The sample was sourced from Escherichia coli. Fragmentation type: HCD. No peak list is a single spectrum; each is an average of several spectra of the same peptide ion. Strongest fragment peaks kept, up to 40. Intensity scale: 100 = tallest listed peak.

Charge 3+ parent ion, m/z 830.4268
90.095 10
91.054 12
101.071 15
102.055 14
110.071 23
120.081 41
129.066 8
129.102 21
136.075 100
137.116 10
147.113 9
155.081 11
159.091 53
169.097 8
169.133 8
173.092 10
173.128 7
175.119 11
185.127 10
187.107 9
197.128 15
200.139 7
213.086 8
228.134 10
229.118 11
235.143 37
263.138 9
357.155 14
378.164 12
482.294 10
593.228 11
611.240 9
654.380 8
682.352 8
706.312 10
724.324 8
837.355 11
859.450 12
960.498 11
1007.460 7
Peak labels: y1 +R(+10.01) = 185.127, y4 +PLS = 482.294, y6 +TA = 654.380, b3-H2O = 357.155, b19-NH3(2+) = 960.498, immonium E = 102.055, immonium H = 110.071, immonium W = 159.091
Putative peptide: STWVTPSAEAAAEVNAHLTAPLSR(+10.01)
Estimated confidence: 60%